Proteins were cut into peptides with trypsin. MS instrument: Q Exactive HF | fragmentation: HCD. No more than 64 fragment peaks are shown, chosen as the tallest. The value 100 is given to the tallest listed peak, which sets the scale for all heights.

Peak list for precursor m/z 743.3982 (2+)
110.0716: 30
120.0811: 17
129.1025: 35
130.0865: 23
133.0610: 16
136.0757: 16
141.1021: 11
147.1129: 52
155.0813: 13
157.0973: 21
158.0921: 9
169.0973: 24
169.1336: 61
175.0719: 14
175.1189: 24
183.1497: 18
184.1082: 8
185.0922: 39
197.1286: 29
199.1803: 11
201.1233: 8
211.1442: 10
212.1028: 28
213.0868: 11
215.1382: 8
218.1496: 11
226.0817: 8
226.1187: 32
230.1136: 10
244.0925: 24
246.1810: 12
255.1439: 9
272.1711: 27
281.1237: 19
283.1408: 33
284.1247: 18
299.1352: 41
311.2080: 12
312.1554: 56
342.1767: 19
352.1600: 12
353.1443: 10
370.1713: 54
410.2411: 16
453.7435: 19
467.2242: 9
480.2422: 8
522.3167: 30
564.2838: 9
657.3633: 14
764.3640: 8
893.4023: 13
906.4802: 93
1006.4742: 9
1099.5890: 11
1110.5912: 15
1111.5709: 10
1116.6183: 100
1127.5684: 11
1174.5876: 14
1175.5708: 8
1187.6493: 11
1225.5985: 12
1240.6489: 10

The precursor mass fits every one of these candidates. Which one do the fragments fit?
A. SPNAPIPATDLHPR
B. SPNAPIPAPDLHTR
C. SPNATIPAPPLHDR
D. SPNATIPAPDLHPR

A fits best. Looking at matched b and y ions, we get 11 for A, 9 for B, 6 for C and 8 for D.

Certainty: confident
Assigned peaks: y10 at 1116.62; y8 at 906.48; b4 at 370.17; b3 at 299.14; b2 at 185.09; internal-PNA at 283.14; immonium H at 110.07; y4 at 522.32; internal-PN at 212.10; y2 at 272.17; internal-AP at 169.10; y1 at 175.12; a2 at 157.10; b3-H2O at 281.12; y8++ at 453.74; a4 at 342.18; internal-PI-CO at 183.15; b4-H2O at 352.16; y10-NH3 at 1099.59; internal-AP-CO at 141.10; y11 at 1187.65; internal-PI at 211.14; b4-NH3 at 353.14; b5 at 467.22; y1-NH3 at 158.09; y2-NH3 at 255.14; internal-PN-CO at 184.11